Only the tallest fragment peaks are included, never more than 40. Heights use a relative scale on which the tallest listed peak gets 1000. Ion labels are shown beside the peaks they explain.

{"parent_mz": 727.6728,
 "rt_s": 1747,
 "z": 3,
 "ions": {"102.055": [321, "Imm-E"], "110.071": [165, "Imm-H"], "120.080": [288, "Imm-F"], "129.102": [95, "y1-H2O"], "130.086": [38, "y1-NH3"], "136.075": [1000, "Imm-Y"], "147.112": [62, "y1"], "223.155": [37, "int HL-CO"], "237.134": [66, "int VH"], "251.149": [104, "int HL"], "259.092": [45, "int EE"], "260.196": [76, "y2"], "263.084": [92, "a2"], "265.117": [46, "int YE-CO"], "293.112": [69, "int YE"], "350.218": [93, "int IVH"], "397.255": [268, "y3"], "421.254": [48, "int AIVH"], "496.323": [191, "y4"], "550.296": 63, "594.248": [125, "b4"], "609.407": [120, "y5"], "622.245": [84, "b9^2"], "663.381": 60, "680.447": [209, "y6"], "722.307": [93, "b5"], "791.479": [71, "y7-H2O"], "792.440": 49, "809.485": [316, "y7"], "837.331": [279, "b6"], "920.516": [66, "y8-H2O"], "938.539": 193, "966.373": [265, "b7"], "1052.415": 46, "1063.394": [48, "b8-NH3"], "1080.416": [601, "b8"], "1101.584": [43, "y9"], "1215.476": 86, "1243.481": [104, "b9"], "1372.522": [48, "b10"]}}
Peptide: C[+39.9949]FFRQDENYEEAIVHLK (prob. 70%)

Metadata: Protease used: trypsin. What were the spectra measured on? Orbitrap Exploris 480.